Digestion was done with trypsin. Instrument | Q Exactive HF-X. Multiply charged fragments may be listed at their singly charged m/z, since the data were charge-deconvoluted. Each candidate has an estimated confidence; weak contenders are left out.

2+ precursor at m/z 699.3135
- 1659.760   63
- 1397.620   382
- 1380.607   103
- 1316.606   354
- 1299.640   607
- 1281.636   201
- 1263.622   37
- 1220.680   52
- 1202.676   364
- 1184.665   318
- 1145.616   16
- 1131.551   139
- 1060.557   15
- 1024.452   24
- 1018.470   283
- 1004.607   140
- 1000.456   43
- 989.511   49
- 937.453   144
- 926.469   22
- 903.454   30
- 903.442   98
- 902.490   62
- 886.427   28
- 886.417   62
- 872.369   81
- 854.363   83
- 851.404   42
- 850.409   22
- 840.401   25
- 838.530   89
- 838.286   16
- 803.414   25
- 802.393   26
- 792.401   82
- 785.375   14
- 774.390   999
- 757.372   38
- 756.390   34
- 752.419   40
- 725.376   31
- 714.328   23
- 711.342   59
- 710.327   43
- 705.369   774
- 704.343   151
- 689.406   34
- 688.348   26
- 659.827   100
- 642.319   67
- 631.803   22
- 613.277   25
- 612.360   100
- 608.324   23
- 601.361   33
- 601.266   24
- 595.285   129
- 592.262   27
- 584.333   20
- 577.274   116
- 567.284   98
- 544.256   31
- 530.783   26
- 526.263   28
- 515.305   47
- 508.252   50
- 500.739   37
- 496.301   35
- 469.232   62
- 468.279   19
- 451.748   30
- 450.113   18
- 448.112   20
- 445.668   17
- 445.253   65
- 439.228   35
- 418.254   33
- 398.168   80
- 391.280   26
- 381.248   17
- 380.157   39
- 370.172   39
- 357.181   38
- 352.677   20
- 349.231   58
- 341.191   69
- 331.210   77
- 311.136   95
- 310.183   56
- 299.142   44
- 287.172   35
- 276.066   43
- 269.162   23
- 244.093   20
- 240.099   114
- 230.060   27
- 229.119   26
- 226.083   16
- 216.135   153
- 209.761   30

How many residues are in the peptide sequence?
Residues: 12.

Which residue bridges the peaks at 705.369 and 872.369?
The spacing comes out at 167.000. That corresponds to serine (S) with phosphorylation, residue mass 166.998.

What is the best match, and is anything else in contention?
{"[-17.0265]-QQASKS[+79.9663]PYNGVR": 0.99}

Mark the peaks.
  331.210 y3+
  445.253 y4+
  705.369 y6+
  872.369 y7+
  1000.456 y8+
  500.739 y8++
  544.256 y9++
  240.099 b2+
  311.136 b3+
  398.168 b4+
  526.263 b5+
  688.348 y6-NH3+
  774.390 y7-H3PO4+
  854.363 y7-H2O+
  902.490 y8-H3PO4+
  451.748 y8-H3PO4++
  989.511 y9-H3PO4+
  1060.557 y10-H3PO4+
  530.783 y10-H3PO4++
  380.157 b4-H2O+
  508.252 b5-H2O+
  595.285 b6-H3PO4+
  370.172 a4+
  1397.620 prec+
  269.162 ASK-H2O internal
  287.172 ASK internal

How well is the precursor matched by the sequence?
The calculated m/z is 699.3141, so the error is -0.9 ppm.